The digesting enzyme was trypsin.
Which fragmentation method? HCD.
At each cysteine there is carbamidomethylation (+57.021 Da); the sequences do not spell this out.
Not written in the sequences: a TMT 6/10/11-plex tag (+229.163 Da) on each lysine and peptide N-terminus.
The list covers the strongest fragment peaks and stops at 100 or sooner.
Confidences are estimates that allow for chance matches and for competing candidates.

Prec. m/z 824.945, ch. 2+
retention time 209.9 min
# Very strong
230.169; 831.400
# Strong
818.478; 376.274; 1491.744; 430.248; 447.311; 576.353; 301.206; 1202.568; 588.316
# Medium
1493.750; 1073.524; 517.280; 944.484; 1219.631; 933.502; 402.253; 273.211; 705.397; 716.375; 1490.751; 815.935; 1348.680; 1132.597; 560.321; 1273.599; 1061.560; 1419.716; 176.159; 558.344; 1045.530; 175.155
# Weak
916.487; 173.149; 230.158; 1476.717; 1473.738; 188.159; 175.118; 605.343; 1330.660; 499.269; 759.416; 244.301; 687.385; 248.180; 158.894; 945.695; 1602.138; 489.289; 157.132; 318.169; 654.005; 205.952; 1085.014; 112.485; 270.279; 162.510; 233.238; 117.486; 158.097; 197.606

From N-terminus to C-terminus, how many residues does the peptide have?
11 residues.

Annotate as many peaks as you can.
tag ion 230.169, b6 831.400, y5 818.478, y1 376.274, b2 430.248, y2 447.311, y3 576.353, b1 301.206, b9 1202.568, b4 588.316, b8 1073.524, b3 517.280, b7 944.484, y9 1219.631, y6 933.502, a2 402.253, a1 273.211, y4 705.397, b5 716.375, precursor-H2O^2 815.935, y10 1348.680, y8 1132.597, a4 560.321, b10 1273.599, y7 1061.560, y3-H2O 558.344, a8 1045.530, a7 916.487, y10-H2O 1330.660, b3-H2O 499.269, y4-H2O 687.385, a3 489.289

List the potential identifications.
AESAQDLEEAK (prob. 0.99)

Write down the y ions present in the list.
y1, y2, y3, y4, y5, y6, y7, y8, y9 and y10.